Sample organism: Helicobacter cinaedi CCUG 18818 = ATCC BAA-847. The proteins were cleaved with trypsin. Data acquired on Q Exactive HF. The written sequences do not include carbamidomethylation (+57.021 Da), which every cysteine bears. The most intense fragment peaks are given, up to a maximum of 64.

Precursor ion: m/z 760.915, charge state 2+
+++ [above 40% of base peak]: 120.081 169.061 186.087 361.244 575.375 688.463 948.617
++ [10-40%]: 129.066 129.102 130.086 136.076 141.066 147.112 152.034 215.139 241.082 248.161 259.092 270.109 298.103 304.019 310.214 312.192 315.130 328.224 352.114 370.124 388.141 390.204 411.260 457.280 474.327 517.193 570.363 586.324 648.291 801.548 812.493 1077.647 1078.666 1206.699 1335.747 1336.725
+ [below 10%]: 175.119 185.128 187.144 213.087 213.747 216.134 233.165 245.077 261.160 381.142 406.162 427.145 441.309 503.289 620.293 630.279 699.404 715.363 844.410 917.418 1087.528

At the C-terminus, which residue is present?
Residue: lysine (K).

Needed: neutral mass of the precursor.
First m/z − 1.00728, then × 2: 1519.815 Da.

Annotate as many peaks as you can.
Imm-F = 120.08, y1-H2O = 129.10, y1-NH3 = 130.09, y1 = 147.11, b2-NH3 = 169.06, b2 = 186.09, internal IT-CO = 187.14, internal IT = 215.14, internal FI-CO = 233.17, internal EE-H2O = 241.08, y2 = 248.16, internal EE = 259.09, internal FI = 261.16, b3-NH3 = 298.10, internal IIT-H2O = 310.21, b3 = 315.13, internal IIT = 328.22, y3 = 361.24, internal EFI = 390.20, internal EEF = 406.16, b4-NH3 = 427.15, internal IITI = 441.31, y4 = 474.33, internal EFII = 503.29, y5 = 575.38, y6 = 688.46, y7 = 801.55, y8 = 948.62, y9 = 1077.65, y10 = 1206.70, y11 = 1335.75

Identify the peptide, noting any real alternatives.
  GQEEEFIITILTK (confidence 99%)

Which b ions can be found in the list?
b2 and b3.

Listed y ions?
y1, y2, y3, y4, y5, y6, y7, y8, y9, y10 and y11.